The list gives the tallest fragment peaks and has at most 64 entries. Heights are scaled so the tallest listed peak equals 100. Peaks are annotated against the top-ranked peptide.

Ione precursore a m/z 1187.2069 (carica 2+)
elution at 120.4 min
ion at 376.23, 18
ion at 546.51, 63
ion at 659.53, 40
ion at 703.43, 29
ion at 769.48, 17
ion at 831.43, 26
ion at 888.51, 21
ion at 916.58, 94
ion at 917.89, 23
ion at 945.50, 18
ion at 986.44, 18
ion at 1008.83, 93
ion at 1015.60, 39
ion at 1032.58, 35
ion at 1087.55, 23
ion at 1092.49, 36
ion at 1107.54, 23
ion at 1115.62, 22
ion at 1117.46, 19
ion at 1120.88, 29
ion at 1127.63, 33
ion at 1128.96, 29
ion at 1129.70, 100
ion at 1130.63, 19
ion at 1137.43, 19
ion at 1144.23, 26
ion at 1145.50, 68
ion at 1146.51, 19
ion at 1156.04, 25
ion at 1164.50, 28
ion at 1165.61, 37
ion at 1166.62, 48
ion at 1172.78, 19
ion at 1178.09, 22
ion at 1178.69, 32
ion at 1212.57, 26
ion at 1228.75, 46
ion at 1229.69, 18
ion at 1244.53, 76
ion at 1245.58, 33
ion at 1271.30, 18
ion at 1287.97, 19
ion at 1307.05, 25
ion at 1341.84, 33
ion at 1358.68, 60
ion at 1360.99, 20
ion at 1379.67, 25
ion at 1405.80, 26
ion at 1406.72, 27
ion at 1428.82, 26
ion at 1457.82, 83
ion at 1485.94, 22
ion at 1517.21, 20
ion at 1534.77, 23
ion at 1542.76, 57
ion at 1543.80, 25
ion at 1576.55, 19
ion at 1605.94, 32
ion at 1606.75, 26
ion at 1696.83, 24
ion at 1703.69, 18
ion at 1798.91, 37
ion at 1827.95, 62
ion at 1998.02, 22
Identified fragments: 376.23 [y1], 546.51 [y3], 659.53 [y4], 916.58 [y7], 1015.60 [y8], 1129.70 [y9], 1228.75 [y10], 1341.84 [y11], 1428.82 [y12], 1485.94 [y13], 1542.76 [y14], 1798.91 [y16], 703.43 [b4], 831.43 [b5], 888.51 [b6], 945.50 [b7], 1032.58 [b8], 1145.50 [b9], 1244.53 [b10], 1358.68 [b11], 1457.82 [b12], 1827.95 [b16], 1998.02 [b18], 1127.63 [b9-H2O], 1696.83 [b15-H2O], 1178.09 [precursor-H2O++], 1130.63 [y9 isotope], 1146.51 [b9 isotope], 1229.69 [y10 isotope], 1245.58 [b10 isotope], 1543.80 [y14 isotope]
Plausible peptides:
1) [TMT6plex]-TMIQQGGSIVNVGSIIGLK[TMT6plex] - confident, 99%
PTMs: a TMT 6/10/11-plex tag on the N-terminus and a TMT 6/10/11-plex tag on K19; Formula: C99[13C]8H187N25[15N]2O30S; Calculated mass: 2372.3867 Da; Mass error: +5.3 ppm; Share of listed intensity explained: 59%; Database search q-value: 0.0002; Protein: 3-oxoacyl-[acyl-carrier-protein] reductase (Cbr4, Q91VT4); Location: 121-139; Neutral mass: 2372.399 Da

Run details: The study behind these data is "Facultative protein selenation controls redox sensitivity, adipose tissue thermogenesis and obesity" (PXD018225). Origin (species): Mus musculus. Cleaved with trypsin. Tandem mass spectra were obtained on LTQ Orbitrap Velos by means of CID fragmentation. Fragment tolerance: 0.5 m/z.